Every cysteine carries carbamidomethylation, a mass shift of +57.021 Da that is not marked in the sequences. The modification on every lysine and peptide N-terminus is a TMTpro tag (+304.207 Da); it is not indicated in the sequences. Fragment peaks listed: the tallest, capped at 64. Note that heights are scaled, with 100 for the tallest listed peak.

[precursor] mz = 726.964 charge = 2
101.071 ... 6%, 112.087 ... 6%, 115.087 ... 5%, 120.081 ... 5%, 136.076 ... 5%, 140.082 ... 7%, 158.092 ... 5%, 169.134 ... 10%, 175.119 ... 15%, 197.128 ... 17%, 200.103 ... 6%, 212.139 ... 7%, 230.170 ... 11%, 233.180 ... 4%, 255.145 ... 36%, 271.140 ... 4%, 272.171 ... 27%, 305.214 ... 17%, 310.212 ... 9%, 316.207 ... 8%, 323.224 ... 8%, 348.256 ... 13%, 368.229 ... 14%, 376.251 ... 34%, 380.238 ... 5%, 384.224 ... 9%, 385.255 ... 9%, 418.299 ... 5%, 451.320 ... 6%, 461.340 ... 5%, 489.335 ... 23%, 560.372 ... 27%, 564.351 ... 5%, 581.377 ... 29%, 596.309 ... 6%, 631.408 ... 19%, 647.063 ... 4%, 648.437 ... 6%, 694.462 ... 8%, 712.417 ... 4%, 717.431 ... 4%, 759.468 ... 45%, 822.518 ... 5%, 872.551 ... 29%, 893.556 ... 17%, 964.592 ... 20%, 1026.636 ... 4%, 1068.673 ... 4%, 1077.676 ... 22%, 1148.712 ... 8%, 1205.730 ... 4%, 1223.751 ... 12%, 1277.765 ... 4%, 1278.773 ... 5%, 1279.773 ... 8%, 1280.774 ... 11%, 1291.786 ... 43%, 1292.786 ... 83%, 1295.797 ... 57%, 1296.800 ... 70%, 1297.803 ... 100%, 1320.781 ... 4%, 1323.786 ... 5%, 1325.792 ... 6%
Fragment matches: 101.071 imm. Q; 112.087 imm. R-NH3; 158.092 y_1-NH3+; 169.134 internal-PV-CO; 175.119 y_1+; 197.128 internal-PV; 200.103 internal-AQ; 255.145 y_2-NH3+; 271.140 internal-AAQ; 272.171 y_2+; 305.214 cleaved tag; 310.212 internal-LPV; 348.256 a_1+; 368.229 y_3-NH3+; 376.251 b_1+; 384.224 internal-LAAQ; 385.255 y_3+; 461.340 a_2+; 489.335 b_2+; 560.372 b_3+; 564.351 y_5-NH3+; 581.377 y_5+; 631.408 b_4+; 694.462 y_6+; 759.468 b_5+; 822.518 y_7+; 872.551 b_6+; 893.556 y_8+; 964.592 y_9+; 1068.673 b_8+; 1077.676 y_10+
First choice: ALAAQLPVLPR (very strong)
Monoisotopic mass: 1451.9149 Da | Share of listed intensity explained: 49% | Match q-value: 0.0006 | Observed mass: 1451.913 Da

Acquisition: Organism of origin: Homo sapiens. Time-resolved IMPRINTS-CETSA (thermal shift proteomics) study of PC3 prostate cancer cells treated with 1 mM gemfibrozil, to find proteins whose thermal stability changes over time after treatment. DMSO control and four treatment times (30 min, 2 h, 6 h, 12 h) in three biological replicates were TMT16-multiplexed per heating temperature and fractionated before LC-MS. Protease for the digest: trypsin. MS2 spectra: HCD, acquired on Q Exactive.